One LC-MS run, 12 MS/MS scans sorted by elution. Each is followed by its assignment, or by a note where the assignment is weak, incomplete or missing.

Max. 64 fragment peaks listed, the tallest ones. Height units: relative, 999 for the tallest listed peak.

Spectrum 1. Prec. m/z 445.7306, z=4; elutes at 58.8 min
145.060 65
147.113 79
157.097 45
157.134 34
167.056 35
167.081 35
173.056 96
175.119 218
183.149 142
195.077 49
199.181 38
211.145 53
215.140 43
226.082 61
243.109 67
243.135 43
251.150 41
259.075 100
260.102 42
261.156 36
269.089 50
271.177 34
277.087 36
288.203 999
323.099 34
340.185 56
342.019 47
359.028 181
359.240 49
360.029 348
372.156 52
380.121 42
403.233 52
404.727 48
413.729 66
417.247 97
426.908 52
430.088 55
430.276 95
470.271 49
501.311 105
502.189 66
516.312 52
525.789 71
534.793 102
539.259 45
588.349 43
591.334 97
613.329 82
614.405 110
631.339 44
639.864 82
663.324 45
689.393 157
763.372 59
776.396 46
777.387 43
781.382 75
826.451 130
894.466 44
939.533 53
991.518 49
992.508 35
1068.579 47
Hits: {"GDNQSPIELHTK[Carbamidomethyl]DIR": 0.90}
Chemical formula: C74H122N24O27
Monoisotopic mass: 1778.8911 Da
Precursor error: +1.2 ppm
Neutral mass: 1778.893 Da
Residues the ladder does not order: G1-D2, N3-S5
Labelled peaks: 145.06 is a2+ | 173.06 is b2+ | 175.12 is y1+ | 183.15 is int. PI-CO | 211.15 is int. PI | 215.14 is int. IE-CO | 243.11 is int. NQ | 243.14 is int. IE | 251.15 is int. LH | 269.09 is b3-H2O+ | 271.18 is y2-NH3+ | 288.20 is y2+ | 340.19 is int. PIE | 403.23 is y3+ | 404.73 is y6-H2O++ | 413.73 is y6++ | 426.91 is y10+++ | 470.27 is y7++ | 502.19 is b5+ | 525.79 is y8-H2O++ | 534.79 is y8++ | 539.26 is int. HTK[Carbamidomethyl]D | 588.35 is y4+ | 591.33 is y9++ | 639.86 is y10++ | 689.39 is y5+ | 826.45 is y6+ | 939.53 is y7+ | 1068.58 is y8+

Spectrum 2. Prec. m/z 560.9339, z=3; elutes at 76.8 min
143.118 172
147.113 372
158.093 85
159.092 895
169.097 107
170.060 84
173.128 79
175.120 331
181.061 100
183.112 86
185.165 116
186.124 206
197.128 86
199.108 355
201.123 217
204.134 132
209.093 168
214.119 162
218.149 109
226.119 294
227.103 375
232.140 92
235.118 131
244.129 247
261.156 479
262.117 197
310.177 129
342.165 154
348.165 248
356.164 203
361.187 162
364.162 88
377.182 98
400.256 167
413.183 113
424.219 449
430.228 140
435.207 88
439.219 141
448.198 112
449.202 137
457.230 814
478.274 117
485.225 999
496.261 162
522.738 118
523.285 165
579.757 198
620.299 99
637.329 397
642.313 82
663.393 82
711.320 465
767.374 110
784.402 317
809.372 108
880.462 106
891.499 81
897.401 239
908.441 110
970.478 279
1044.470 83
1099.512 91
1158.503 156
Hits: {"LD[Dehydrated]HHPEWFNVYNK": 0.85, "anything else": 0.15}
Chemical formula: C80H105N21O20
Monoisotopic mass: 1679.7845 Da
Precursor error: -2.7 ppm
Neutral mass: 1679.780 Da
Residues the ladder does not order: L1-H3
Labelled peaks: 147.11 is y1+ | 159.09 is immonium W | 183.11 is a2+ | 186.12 is int. NV-CO | 199.11 is int. PE-CO | 209.09 is int. PE-H2O | 214.12 is int. NV | 227.10 is int. PE | 235.12 is int. HP | 244.13 is y2-NH3+ | 261.16 is y2+ | 262.12 is int. FN | 348.17 is b3+ | 356.16 is b6++ | 361.19 is int. FNV | 364.16 is int. HPE | 377.18 is int. NVY | 413.18 is int. PEW | 424.22 is y3+ | 448.20 is int. WFN | 449.20 is b7++ | 457.23 is a4+ | 485.23 is b4+ | 522.74 is b8++ | 523.29 is y4+ | 579.76 is b9++ | 620.30 is y5-NH3+ | 637.33 is y5+ | 711.32 is b6+ | 767.37 is y6-NH3+ | 784.40 is y6+ | 897.40 is b7+ | 970.48 is y7+ | 1044.47 is b8+ | 1099.51 is y8+ | 1158.50 is b9+

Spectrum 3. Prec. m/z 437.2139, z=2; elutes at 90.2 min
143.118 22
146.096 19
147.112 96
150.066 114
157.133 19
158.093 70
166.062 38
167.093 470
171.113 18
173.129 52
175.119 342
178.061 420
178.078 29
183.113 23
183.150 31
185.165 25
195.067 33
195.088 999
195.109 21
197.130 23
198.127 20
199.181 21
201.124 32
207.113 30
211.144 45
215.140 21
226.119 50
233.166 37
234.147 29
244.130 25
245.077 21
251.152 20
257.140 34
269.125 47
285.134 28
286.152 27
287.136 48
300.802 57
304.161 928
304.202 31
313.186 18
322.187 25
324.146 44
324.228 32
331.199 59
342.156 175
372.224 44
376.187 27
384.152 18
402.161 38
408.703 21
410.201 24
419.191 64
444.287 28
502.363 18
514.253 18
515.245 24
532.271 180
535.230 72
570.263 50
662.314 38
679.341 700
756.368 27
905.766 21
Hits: {"GHFLDER": 0.99}
Chemical formula: C38H56N12O12
Monoisotopic mass: 872.4141 Da
Precursor error: -0.9 ppm
Neutral mass: 872.413 Da
Residues the ladder does not order: none
Labelled peaks: 158.09 is y1-NH3+ | 167.09 is a2+ | 175.12 is y1+ | 195.09 is b2+ | 245.08 is int. DE | 257.14 is int. HF-CO | 285.13 is int. HF | 286.15 is y2-H2O+ | 287.14 is y2-NH3+ | 304.16 is y2+ | 324.15 is b3-H2O+ | 342.16 is b3+ | 376.19 is int. FLD | 402.16 is y3-NH3+ | 408.70 is y6++ | 419.19 is y3+ | 515.25 is y4-NH3+ | 532.27 is y4+ | 570.26 is b5+ | 662.31 is y5-NH3+ | 679.34 is y5+

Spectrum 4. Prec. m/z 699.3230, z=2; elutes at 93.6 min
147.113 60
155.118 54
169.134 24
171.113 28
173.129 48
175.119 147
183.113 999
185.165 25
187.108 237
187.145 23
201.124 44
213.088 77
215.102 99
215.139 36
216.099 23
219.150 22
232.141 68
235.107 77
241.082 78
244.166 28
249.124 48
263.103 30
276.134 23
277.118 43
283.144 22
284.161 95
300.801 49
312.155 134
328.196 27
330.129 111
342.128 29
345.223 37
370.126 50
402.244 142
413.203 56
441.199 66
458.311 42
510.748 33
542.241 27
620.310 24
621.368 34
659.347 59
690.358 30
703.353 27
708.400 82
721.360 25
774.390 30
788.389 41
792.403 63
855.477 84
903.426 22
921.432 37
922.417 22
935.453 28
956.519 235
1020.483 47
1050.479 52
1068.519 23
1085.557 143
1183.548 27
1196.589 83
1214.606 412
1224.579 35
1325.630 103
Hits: {"DVDFEATW[Dioxidation]GAVR": 0.90}
Chemical formula: C61H88N16O22
Monoisotopic mass: 1396.6259 Da
Precursor error: +4.0 ppm
Neutral mass: 1396.631 Da
Residues the ladder does not order: D1-V2, A10-V11
Labelled peaks: 175.12 is y1+ | 187.11 is a2+ | 215.10 is b2+ | 328.20 is y3-NH3+ | 330.13 is b3+ | 345.22 is y3+ | 402.24 is y4+ | 620.31 is y5+ | 703.35 is y6-H2O+ | 721.36 is y6+ | 774.39 is y7-H2O+ | 792.40 is y7+ | 903.43 is y8-H2O+ | 921.43 is y8+ | 1068.52 is y9+

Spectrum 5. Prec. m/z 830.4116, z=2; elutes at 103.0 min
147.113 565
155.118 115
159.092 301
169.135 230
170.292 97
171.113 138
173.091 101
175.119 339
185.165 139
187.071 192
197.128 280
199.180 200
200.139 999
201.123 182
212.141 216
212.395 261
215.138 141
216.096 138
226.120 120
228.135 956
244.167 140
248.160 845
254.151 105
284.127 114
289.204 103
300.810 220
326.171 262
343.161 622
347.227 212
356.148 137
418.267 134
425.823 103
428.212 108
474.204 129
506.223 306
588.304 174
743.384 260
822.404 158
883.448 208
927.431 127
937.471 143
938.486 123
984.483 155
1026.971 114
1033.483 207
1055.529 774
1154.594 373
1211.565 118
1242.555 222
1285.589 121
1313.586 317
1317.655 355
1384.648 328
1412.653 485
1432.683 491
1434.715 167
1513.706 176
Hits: {"NLDYVATSINEAVTK with a sodium ion in place of a proton (+21.982 Da); the site is not settled": 0.90}
Neutral mass: 1658.809 Da
Labelled peaks: 147.11 is y1+ | 171.11 is int. VA | 173.09 is int. AT | 200.14 is a2+ | 201.12 is int. SI | 228.14 is b2+ | 248.16 is y2+ | 343.16 is b3+ | 347.23 is y3+ | 418.27 is y4+ | 506.22 is b4+ | 883.45 is y8+ | 984.48 is y9+ | 1055.53 is y10+ | 1154.59 is y11+ | 1242.56 is b11+ | 1285.59 is a12+ | 1313.59 is b12+ | 1317.66 is y12+ | 1412.65 is b13+ | 1432.68 is y13+ | 1513.71 is b14+

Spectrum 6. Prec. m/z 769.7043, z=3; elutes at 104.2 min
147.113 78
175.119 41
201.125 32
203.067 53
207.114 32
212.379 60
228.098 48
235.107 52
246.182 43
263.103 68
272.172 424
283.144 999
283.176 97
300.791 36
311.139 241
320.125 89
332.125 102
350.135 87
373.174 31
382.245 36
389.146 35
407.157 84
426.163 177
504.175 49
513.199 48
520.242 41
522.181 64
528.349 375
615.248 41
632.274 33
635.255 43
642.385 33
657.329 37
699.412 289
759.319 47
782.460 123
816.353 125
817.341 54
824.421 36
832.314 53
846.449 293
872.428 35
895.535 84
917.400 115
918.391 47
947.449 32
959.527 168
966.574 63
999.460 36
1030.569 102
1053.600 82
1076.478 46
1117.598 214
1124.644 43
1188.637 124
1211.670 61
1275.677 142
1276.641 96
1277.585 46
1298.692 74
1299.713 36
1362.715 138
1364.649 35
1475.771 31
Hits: {"YFDSFGDLSSASAIM[Oxidation]GNPK[Carbamidomethyl]VK": 0.75, "anything else": 0.25}
Neutral mass: 2306.091 Da
Labelled peaks: 147.11 is y1+ | 201.13 is int. LS | 203.07 is int. DS | 207.11 is int. SF-CO | 235.11 is int. SF | 246.18 is y2+ | 263.10 is int. FD | 283.14 is a2+ | 283.18 is int. PK[Carbamidomethyl] | 311.14 is b2+ | 320.13 is int. FGD | 332.13 is int. FDS-H2O | 350.14 is int. FDS | 373.17 is int. GDLS | 382.25 is int. PK[Carbamidomethyl]V | 407.16 is int. DSFG | 426.16 is b3+ | 513.20 is b4+ | 528.35 is y4+ | 642.39 is y5+ | 699.41 is y6+ | 824.42 is y16++ | 832.31 is b7+ | 846.45 is y7+ | 895.54 is y8-CH4SO+ | 959.53 is y8+ | 966.57 is y9-CH4SO+ | 1030.57 is y9+ | 1053.60 is y10-CH4SO+ | 1117.60 is y10+ | 1124.64 is y11-CH4SO+ | 1188.64 is y11+ | 1211.67 is y12-CH4SO+ | 1275.68 is y12+ | 1362.72 is y13+ | 1475.77 is y14+

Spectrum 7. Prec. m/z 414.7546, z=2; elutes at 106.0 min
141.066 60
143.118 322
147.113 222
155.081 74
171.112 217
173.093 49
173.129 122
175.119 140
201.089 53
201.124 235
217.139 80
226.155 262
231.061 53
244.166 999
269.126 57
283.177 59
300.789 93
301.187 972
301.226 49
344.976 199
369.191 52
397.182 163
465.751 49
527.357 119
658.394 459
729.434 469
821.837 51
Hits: {"VAMLIGPK": 0.99}
Chemical formula: C38H69N9O9S
Monoisotopic mass: 827.4939 Da
Precursor error: +0.9 ppm
Neutral mass: 827.495 Da
Residues the ladder does not order: none
Labelled peaks: 143.12 is a2+ | 147.11 is y1+ | 155.08 is int. GP | 171.11 is b2+ | 226.16 is y2-H2O+ | 244.17 is y2+ | 283.18 is y3-H2O+ | 301.19 is y3+ | 527.36 is y5+ | 658.39 is y6+ | 729.43 is y7+

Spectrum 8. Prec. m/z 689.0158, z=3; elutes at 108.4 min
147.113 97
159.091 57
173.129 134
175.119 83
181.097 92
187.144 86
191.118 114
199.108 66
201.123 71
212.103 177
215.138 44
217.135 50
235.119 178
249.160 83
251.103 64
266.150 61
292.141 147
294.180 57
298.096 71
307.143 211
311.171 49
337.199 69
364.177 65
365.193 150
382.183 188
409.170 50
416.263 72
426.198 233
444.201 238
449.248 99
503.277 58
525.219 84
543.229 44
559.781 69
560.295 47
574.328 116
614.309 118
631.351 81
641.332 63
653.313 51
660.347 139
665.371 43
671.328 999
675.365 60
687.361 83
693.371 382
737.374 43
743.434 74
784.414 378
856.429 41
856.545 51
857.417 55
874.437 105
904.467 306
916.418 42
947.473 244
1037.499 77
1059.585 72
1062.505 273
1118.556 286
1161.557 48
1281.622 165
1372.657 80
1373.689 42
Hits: {"FPHPTLPNVDYIGGLHC[Carbamidomethyl]K": 0.99}
Chemical formula: C95H141N25O25S
Monoisotopic mass: 2064.0251 Da
Precursor error: +0.2 ppm
Neutral mass: 2064.026 Da
Residues the ladder does not order: F1-H3, P4-L6, P7-N8, G14-L15
Labelled peaks: 147.11 is y1+ | 181.10 is int. PT-H2O | 187.14 is int. TL-CO | 199.11 is int. PT | 212.10 is int. PN | 215.14 is int. TL | 217.14 is a2+ | 235.12 is int. PH | 298.10 is int. HC[Carbamidomethyl] | 307.14 is y2+ | 311.17 is int. PNV | 364.18 is b3-H2O+ | 365.19 is int. GGLH | 382.18 is b3+ | 426.20 is int. PNVD | 444.20 is y3+ | 449.25 is int. HPTL | 559.78 is b10++ | 614.31 is y5+ | 665.37 is a6+ | 671.33 is y6+ | 675.37 is b6-H2O+ | 693.37 is b6+ | 784.41 is y7+ | 904.47 is b8+ | 947.47 is y8+ | 1062.51 is y9+ | 1118.56 is b10+ | 1161.56 is y10+ | 1281.62 is b11+ | 1372.66 is y12+

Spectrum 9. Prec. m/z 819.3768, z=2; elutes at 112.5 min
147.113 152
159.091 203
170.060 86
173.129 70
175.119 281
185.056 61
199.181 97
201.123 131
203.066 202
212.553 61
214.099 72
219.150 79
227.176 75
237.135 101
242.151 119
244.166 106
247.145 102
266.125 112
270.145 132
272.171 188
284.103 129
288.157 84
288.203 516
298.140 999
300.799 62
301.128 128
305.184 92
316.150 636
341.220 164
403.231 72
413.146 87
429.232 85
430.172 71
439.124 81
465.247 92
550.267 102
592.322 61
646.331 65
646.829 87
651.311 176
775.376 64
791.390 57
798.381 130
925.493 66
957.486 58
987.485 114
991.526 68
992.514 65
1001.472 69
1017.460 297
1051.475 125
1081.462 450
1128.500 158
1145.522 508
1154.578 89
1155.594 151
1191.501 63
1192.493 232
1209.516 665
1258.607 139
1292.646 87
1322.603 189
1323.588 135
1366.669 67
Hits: {"DSLLQD[Dehydrated]GEFTM[Oxidation]DLR": 0.70, "DSLLQDGE[Dehydrated]FTM[Oxidation]DLR": 0.15}
These differ only in where the modification sits.
Neutral mass: 1636.739 Da
Labelled peaks under the best match: 173.13 is int. SL-CO | 175.12 is y1+ | 185.06 is b2-H2O+ | 199.18 is int. LL-CO | 201.12 is int. SL | 203.07 is b2+ | 227.18 is int. LL | 242.15 is int. LQ | 288.16 is a3+ | 288.20 is y2+ | 298.14 is b3-H2O+ | 316.15 is b3+ | 403.23 is y3+ | 429.23 is b4+ | 550.27 is y4+ | 651.31 is y5+ | 798.38 is y6+ | 1017.46 is y9-CH4SO+ | 1081.46 is y9+ | 1145.52 is y10-CH4SO+ | 1191.50 is y10-H2O+ | 1192.49 is y10-NH3+ | 1209.52 is y10+ | 1258.61 is y11-CH4SO+ | 1322.60 is y11+

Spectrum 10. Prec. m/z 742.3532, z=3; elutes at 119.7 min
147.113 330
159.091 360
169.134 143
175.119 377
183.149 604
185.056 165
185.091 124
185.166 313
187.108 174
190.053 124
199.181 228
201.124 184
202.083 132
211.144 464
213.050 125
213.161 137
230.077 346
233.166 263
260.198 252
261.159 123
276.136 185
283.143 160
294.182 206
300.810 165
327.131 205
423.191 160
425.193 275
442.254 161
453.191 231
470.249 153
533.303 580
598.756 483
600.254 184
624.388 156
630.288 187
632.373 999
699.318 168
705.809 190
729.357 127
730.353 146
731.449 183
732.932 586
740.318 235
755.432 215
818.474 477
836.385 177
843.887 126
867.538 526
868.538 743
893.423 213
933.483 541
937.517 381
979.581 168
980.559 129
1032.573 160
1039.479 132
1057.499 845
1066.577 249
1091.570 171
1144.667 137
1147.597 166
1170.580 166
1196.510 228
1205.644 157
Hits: {"DNPLVN[Deamidated]YTHLPTEIMDHSK": 0.85, "anything else": 0.15}
Chemical formula: C97H149N25O33S
Monoisotopic mass: 2224.0470 Da
Precursor error: -4.2 ppm
Neutral mass: 2224.038 Da
Residues the ladder does not order: D1-N2, N6-H9, P11-E13, I14-S18
Labelled peaks: 147.11 is y1+ | 202.08 is a2+ | 213.05 is b2-NH3+ | 230.08 is b2+ | 327.13 is b3+ | 423.19 is b4-NH3+ | 730.35 is y6+ | 843.89 is y14++ | 893.42 is y15++ | 1039.48 is y9-H2O+ | 1057.50 is y9+ | 1170.58 is y10+

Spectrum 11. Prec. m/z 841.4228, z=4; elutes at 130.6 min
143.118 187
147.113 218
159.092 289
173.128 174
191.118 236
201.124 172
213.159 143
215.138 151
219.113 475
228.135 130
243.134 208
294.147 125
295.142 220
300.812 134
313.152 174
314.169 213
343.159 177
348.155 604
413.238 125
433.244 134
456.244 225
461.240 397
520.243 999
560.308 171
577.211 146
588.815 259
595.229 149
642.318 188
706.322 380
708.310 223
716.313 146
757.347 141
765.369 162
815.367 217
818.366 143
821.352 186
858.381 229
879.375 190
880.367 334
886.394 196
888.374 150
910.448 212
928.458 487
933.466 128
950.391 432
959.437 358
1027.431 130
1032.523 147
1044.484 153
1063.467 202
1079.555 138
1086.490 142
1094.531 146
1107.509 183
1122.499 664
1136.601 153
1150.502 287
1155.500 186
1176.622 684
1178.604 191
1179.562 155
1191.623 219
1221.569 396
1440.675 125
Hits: {"C[Carbamidomethyl]Q[Ammonia-loss]HSVLGDFKPYRPGQAYVPC[Carbamidomethyl]YFIHVLK": 0.35, "anything else": 0.65}
Neutral mass: 3361.662 Da
Labelled peaks: 147.11 is y1+ | 577.21 is b5-H2O+ | 588.82 is y9++ | 595.23 is b5+ | 642.32 is b17+++ | 708.31 is b6+ | 815.37 is b21+++ | 880.37 is b8+ | 1027.43 is b9+ | 1044.48 is b18++ | 1079.56 is y8+ | 1176.62 is y9+

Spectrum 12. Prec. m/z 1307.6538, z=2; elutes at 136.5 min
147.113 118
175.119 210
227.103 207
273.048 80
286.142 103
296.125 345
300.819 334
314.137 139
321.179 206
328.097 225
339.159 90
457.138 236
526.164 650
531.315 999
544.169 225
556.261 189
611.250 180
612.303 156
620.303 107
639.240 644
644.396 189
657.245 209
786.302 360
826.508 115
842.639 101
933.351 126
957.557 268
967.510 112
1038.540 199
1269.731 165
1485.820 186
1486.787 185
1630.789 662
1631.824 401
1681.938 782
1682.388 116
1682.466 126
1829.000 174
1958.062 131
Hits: {"C[Pyro-carbamidomethyl]SPESIEFPVSEAQILEALPLSSK": 0.70, "anything else": 0.30}
Neutral mass: 2613.293 Da
Labelled peaks: 147.11 is y1+ | 227.10 is int. PE | 296.13 is int. SPE-H2O | 314.14 is int. SPE | 321.18 is y3+ | 328.10 is b3+ | 457.14 is b4+ | 526.16 is b5-H2O+ | 531.32 is y5+ | 544.17 is b5+ | 556.26 is int. PESIE | 612.30 is int. PVSEAQ | 639.24 is b6-H2O+ | 644.40 is y6+ | 657.25 is b6+ | 786.30 is b7+ | 933.35 is b8+ | 957.56 is y9+ | 1269.73 is y12+ | 1485.82 is y14+ | 1681.94 is y16+ | 1829.00 is y17+ | 1958.06 is y18+

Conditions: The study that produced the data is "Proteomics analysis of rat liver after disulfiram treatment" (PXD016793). Sample from Rattus norvegicus. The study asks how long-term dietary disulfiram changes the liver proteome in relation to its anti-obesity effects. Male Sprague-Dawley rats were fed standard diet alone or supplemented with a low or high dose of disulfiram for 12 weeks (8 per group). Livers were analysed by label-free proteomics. Recorded for this sample: strain: Sprague-Dawley; material: liver; treatment: none (standard diet alone); dose: 0 mg/kg body weight; medium: standard diet; time: 12 weeks. enzyme=trypsin. Data were collected with HCD fragmentation on Q Exactive.